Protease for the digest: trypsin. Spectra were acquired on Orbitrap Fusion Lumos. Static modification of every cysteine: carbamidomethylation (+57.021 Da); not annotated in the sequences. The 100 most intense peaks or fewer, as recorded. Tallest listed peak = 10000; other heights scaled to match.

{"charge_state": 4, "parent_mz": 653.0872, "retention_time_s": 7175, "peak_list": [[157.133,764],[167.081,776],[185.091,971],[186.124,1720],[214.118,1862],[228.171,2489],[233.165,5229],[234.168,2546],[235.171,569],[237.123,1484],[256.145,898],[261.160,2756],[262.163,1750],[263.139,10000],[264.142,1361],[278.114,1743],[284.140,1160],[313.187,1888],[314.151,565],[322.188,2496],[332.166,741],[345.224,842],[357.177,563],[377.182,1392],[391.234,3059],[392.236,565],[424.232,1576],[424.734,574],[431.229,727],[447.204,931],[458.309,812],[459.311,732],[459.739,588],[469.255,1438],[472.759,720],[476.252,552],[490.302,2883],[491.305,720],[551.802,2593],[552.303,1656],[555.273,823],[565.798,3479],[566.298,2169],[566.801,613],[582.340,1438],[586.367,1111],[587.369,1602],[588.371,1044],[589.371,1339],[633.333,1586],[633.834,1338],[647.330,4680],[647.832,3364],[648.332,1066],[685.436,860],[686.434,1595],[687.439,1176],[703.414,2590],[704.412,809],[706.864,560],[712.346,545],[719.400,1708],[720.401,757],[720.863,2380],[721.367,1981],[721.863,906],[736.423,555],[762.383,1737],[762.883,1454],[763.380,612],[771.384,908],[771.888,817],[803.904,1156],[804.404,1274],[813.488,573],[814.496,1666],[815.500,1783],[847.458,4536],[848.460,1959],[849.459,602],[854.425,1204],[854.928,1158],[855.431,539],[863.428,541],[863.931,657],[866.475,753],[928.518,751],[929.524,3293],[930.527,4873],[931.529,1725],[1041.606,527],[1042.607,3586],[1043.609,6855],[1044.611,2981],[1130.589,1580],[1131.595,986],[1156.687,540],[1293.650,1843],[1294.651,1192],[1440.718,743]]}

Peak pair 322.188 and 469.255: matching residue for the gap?
The two peaks differ by 147.067; this matches phenylalanine (F), residue mass 147.068.

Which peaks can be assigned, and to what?
ion	m/z
y2	263.139
y3	391.234
y4	490.302
y5	589.371
y6	703.414
y7	866.475
b3	322.188
b4	469.255
b5	582.340
b6	719.400
b7	847.458
b7++	424.232
b8++	472.759
b9	1130.589
b9++	565.798
b10	1293.650
b10++	647.330
b11	1440.718
b11++	720.863
b12++	771.384
b11-NH3++	712.346
b12-H2O++	762.383
b14-H2O++	863.428
a2	157.133
int(NV-CO)	186.124
int(NV)	214.118
int(VK)	228.171
int(FI-CO)	233.165
int(PW-CO)	256.145
int(FI)	261.160
int(YN)	278.114
int(PW)	284.140
int(NVV)	313.187
int(YNV)	377.182
int(PWY)	447.204
int(YNVV)	476.252
y2 13C	264.142
y3 13C	392.236
b7++ 13C	424.734
y4 13C	491.305
b9++ 13C	566.298
b9++ 13C2	566.801
b10++ 13C	647.832
b10++ 13C2	648.332
y6 13C	704.412
b6 13C	720.401
b11++ 13C	721.367
b11++ 13C2	721.863
b12-H2O++ 13C	762.883
b12-H2O++ 13C2	763.380
b12++ 13C	771.888
b7 13C	848.460
b7 13C2	849.459
b14-H2O++ 13C	863.931
b9 13C	1131.595
b10 13C	1294.651

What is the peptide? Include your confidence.
#1 AIHFIHQPWYFTTTYNVVKPF, probability 99%